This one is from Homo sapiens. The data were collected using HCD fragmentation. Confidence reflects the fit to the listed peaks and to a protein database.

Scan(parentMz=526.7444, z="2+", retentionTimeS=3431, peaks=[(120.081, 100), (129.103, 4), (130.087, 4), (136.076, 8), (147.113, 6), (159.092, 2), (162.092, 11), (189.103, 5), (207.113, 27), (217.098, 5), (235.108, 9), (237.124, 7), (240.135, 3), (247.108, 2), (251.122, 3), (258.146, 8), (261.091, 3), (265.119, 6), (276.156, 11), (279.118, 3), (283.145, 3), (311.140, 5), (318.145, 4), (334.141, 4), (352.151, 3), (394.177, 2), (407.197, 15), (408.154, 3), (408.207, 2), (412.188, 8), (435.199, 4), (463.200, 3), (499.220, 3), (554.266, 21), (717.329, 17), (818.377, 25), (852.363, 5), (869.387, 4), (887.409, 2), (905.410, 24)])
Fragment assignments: 120.081 F immonium | 207.113 a2 | 818.377 y6 | 905.410 y7 | 554.266 y4 | 717.329 y5 | 407.197 y3 | 276.156 y2 | 235.108 b2 | 258.146 y2-H2O | 412.188 int(TYF) | 136.076 Y immonium | 237.124 int(TY-CO) | 147.113 y1 | 265.119 int(TY) | 217.098 b2-H2O | 311.140 int(YF) | 334.141 int(STY-H2O) | 129.103 y1-H2O | 318.145 b3-H2O | 130.087 y1-NH3 | 261.091 int(ME) | 279.118 int(FM) | 352.151 int(STY) | 499.220 b4 | 283.145 int(YF-CO) | 251.122 int(FM-CO) | 247.108 int(TY-H2O) | 394.177 int(TYF-H2O)
Candidate: FSTYFMEK
ID confidence: 99%
Close rivals: -
Mass error: +5.5 ppm | Bond coverage: 7 of 7 | Source protein: Uncharacterized protein KIAA0930 (KIAA0930, Q6ICG6) | Protein positions: 36-43 | Order not fixed by the main ion series: none